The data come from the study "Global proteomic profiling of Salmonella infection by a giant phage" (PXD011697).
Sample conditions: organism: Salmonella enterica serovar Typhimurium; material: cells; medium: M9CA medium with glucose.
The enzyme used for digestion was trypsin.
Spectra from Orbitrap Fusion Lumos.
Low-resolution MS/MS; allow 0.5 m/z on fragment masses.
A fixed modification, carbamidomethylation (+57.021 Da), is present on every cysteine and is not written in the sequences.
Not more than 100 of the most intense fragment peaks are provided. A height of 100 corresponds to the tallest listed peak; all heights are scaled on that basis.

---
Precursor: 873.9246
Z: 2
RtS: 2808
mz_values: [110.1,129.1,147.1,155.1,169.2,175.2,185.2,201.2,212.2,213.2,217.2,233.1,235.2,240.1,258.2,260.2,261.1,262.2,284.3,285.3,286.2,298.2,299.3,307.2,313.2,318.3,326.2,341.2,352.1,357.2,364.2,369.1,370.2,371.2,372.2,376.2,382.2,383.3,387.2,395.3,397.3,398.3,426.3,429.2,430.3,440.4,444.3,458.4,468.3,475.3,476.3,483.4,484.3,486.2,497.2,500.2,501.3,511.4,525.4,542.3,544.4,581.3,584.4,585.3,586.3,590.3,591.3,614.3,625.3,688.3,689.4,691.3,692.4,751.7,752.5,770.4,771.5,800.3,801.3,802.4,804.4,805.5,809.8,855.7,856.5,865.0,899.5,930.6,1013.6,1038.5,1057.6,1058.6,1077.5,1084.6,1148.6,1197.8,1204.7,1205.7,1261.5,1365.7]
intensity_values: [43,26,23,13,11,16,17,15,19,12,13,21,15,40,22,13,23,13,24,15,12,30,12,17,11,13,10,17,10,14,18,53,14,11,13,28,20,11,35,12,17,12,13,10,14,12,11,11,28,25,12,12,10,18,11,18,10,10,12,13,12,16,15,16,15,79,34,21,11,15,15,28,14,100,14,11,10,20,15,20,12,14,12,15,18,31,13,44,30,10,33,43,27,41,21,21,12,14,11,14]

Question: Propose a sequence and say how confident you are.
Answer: EQEVLAM[Oxidation]GANNVVNSR, very strong, 99%

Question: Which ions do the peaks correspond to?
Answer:
b(3)-H2O: 369.1
y(9): 930.6
b(2)-H2O: 240.1
b(3): 387.2
parent-H2O++: 865.0
b(4)-H2O: 468.3
y(3): 376.2
y(10): 1077.5
y(4): 475.3
b(2): 258.2
y(11): 1148.6
b(7)-NH3: 800.3
y(7): 802.4
y(8)-NH3 or b(8)-H2O: 856.5
b(4): 486.2
b(5)-H2O: 581.3
y(1): 175.2
y(6): 688.3
y(2): 262.2
y(12): 1261.5